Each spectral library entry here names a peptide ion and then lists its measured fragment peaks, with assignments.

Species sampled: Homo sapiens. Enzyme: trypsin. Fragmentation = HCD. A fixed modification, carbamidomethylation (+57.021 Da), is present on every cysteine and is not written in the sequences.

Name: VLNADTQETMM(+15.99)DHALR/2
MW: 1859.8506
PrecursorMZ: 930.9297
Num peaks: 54
115.221 3
121.834 3
124.595 4
141.067 4
151.217 3
169.061 9
169.737 3
174.831 3
175.119 67 y1
177.014 4
185.165 38 a2
186.087 31 NA internal
189.675 4
213.160 28 b2
228.134 7 LN internal
253.135 4
265.822 5
288.204 40 y2
301.114 13 NAD internal
327.169 8
327.202 42 b3
342.370 5
353.222 6
359.242 58 y3
398.240 26 b4
400.180 7
496.238 8 b5-17
496.300 100 y4
513.269 42 b5
514.267 9
611.326 44 y5
614.318 25 b6
634.546 7
724.363 12 b7-18
725.355 11 b7-17
742.376 40 b7
758.358 11 y6
825.410 22
854.397 24 b8-17
871.415 13 b8
889.400 29 y7
890.379 8
898.932 8 precursor-64(2+)
926.455 28 y8-64
990.454 70 y8
1055.488 13 y9-64
1119.471 50 y9
1120.496 10
1247.549 38 y10
1284.592 23 y11-64
1348.607 46 y11
1463.626 26 y12
1686.761 10 b15
1817.674 8
Match confidence: 90%
Alternative assignments: VLNADTQETM(+15.99)MDHALR [10%]

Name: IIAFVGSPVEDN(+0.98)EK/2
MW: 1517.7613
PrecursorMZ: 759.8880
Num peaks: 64
101.071 2
102.055 4 imm. E
110.072 2
120.081 15 imm. F
129.103 7 y1-18
136.062 3
136.076 3
137.117 3
147.113 4 y1
155.127 6
157.134 3 IA-28 internal
167.056 3
169.097 3
185.128 8 IA internal
191.118 11 AF-28 internal
197.129 2 PV internal
199.108 4
199.181 93 a2
201.123 3
215.139 2
219.113 21 AF internal
219.149 8 FV-28 internal
224.226 3
227.103 8
227.164 2
227.176 79 b2
240.098 2
244.166 3
247.145 3 FV internal
258.145 4 y2-18
276.156 10 y2
298.213 62 b3
299.062 7
318.182 13 AFV internal
332.198 12 IAF internal
360.227 2
361.025 2
391.181 7 y3
397.282 4
403.272 7
417.287 17 a4
431.266 18 IAFV internal
445.282 28 b4
488.290 3
506.210 4 y4
516.355 7 a5
544.349 7 b5
556.227 9 PVEDN(+0.98) internal
585.251 3
635.251 7 y5
700.278 10
799.348 3
831.373 31 y7
853.455 2
900.387 3 y8-18
918.407 19 y8
957.417 4 y9-18
974.441 3
975.427 100 y9
1017.448 7
1074.497 43 y10
1221.566 23 y11
1292.603 51 y12
1561.940 2
Match confidence: 99%

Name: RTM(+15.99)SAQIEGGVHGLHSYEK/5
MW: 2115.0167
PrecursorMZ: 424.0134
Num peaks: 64
110.072 47 imm. H
129.067 19
129.103 45 y1-18
130.087 28 y1-17
131.082 8
136.077 16 imm. Y
147.114 44 y1
196.146 26
197.130 71
214.131 10
214.154 10
215.141 18 IE-28 internal
223.109 11 SY-28 internal
223.614 8
224.141 12
225.125 10 IE-18 internal
237.612 21 b4-18(2+)
240.134 10
243.136 11 IE internal
246.616 8 b4(2+)
249.162 13
251.104 9 SY internal
258.155 21 b2
259.133 8 y2-17
275.210 7
276.158 11 y2
290.163 9
297.157 10
323.187 8
351.180 8 GGVH internal
359.207 9
400.234 16
405.194 36 b3
410.217 19
428.227 14 b4-64
434.219 8
439.221 13 y3
462.212 14
464.231 25 a4
467.228 10 b8(2+)
471.271 9
474.216 75 b4-18
485.745 16 y8(2+)
492.227 100 b4
494.226 11
499.266 9 b5-64
519.240 12
526.255 34 y4
535.275 10 y9(2+)
540.264 8
563.265 26 b5
566.297 9
592.302 10 y11(2+)
592.802 11 y11(2+)+i
632.317 12
647.820 10 y12-18(2+)
656.824 8 y12(2+)
658.346 8
663.317 18 y5
687.316 10
691.325 15 b6
769.380 7
833.420 31 y7
970.485 10 y8
Match confidence: 99%